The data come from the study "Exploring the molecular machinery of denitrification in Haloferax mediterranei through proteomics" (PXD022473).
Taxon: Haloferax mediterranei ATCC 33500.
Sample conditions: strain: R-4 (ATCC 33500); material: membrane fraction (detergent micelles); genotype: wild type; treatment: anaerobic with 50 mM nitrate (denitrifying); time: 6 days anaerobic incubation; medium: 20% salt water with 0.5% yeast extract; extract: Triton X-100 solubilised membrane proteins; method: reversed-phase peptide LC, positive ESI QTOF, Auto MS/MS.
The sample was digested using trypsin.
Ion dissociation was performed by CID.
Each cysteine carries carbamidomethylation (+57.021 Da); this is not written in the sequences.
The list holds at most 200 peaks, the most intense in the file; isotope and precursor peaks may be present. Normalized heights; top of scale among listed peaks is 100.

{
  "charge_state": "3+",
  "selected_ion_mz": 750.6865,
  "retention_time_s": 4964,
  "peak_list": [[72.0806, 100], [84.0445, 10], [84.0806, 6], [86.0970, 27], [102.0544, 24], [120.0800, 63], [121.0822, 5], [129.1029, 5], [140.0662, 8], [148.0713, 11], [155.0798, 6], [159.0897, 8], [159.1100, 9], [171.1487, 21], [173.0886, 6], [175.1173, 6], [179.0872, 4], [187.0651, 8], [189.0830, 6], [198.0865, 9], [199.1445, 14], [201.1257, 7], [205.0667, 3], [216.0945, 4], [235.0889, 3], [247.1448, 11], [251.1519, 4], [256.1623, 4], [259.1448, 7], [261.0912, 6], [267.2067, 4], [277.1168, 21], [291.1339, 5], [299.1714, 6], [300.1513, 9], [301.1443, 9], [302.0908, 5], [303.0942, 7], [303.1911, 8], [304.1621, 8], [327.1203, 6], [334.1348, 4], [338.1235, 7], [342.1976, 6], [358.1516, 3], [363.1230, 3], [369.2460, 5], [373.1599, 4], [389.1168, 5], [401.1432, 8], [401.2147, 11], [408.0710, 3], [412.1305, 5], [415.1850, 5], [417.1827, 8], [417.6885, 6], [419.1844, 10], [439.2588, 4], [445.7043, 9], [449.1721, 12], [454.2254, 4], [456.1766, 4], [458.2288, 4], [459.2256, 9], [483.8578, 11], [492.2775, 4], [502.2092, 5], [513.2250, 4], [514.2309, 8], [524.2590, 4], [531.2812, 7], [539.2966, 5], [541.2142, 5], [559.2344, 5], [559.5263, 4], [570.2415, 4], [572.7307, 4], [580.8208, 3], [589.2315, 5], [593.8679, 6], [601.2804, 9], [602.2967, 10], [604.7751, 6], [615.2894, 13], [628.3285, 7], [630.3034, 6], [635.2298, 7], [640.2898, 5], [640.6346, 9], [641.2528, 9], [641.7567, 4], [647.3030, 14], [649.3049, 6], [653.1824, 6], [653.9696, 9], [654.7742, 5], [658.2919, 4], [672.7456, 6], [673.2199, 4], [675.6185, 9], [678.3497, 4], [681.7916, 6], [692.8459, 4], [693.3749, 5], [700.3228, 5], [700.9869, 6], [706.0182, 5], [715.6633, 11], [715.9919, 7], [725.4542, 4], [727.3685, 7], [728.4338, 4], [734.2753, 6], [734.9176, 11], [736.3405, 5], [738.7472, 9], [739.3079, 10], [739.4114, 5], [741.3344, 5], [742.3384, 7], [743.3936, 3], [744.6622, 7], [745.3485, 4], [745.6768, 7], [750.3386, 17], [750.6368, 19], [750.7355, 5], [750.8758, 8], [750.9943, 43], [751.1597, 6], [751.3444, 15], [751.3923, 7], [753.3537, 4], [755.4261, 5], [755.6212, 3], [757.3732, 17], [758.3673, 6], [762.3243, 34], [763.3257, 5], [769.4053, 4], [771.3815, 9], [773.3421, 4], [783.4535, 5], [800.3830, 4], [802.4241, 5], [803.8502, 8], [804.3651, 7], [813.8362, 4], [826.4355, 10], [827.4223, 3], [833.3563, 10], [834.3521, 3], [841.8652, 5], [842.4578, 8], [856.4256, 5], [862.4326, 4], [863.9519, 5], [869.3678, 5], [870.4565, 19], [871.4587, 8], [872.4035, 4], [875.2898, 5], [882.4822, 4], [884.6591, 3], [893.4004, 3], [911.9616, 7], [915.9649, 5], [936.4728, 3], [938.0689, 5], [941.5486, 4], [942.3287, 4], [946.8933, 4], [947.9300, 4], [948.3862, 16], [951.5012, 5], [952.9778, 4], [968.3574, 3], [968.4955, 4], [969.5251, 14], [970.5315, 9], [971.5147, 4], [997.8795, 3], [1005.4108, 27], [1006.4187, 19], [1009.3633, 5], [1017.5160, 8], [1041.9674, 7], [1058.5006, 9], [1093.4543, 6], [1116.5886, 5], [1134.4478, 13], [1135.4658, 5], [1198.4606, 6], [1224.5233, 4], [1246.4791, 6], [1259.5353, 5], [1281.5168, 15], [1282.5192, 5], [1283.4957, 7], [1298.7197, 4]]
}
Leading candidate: VVGLSDGELVFEGDADDLDER [99%]
Modifications: none; Error: +1.8 ppm; Matched intensity: 38%; Cleavages seen: 16 of 20; Protein: Phosphonate ABC transporter ATP-binding protein (phnC2, I3R6I6); Neutral mass: 2249.038 Da; Order not shown by the fragments: S5-G7, D17-L18
Assigned peaks:
ion	m/z
y(1)	175.1173
y(2)	304.1621
y(3)	419.1844
y(5)	647.3030
y(6)	762.3243
y(7)	833.3563
y(7)++	417.1827
y(8)	948.3862
y(9)	1005.4108
y(10)	1134.4478
y(11)	1281.5168
y(11)++	641.2528
b(2)	199.1445
b(3)	256.1623
b(4)	369.2460
b(7)	628.3285
b(8)	757.3732
b(9)	870.4565
b(10)	969.5251
b(11)	1116.5886
y(6)-NH3++	373.1599
y(12)-H2O++	681.7916
b(10)-H2O	951.5012
a(2)	171.1487
a(9)	842.4578
int. VF	247.1448
int. FE	277.1168
imm V	72.0806
imm E-H2O	84.0445
imm L/I	86.0970
imm E	102.0544
imm F	120.0800
imm F 13C	121.0822
y(7)++ 13C	417.6885
y(11)++ 13C	641.7567
y(6) 13C	763.3257
y(7) 13C	834.3521
b(9) 13C	871.4587
b(10) 13C	970.5315
y(9) 13C	1006.4187
y(11) 13C	1282.5192